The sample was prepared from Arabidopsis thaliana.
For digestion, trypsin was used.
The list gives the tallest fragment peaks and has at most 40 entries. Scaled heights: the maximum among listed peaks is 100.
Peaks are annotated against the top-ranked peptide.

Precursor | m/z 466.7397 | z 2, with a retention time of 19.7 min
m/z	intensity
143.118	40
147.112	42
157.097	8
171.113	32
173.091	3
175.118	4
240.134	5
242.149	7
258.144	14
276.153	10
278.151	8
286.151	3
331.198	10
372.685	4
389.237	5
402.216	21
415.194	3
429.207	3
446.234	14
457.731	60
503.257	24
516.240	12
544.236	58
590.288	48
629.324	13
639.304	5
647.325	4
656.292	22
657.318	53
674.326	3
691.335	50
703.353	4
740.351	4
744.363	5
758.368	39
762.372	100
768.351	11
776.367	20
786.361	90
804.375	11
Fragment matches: 147.112 = y1, 276.153 = y2, 389.237 = y3, 647.325 = y5, 402.216 = y6(2+), 286.151 = b2, 415.194 = b3, 544.236 = b4, 657.318 = b5, 786.361 = b6, 258.144 = y2-H2O, 639.304 = b5-H2O, 768.351 = b6-H2O, 516.240 = a4, 629.324 = a5, 758.368 = a6, 457.731 = prec-H2O(2+)
Putative peptide: EREEIEK
Probability: 85%
Modifications: none | Elemental formula: C38H65N11O16 | Monoisotopic mass: 931.4611 Da | Precursor mass error: +4.0 ppm | Explained intensity: 51% | Bonds covered: 6 of 6 | Precursor neutral mass: 931.465 Da | Order taken from the database: none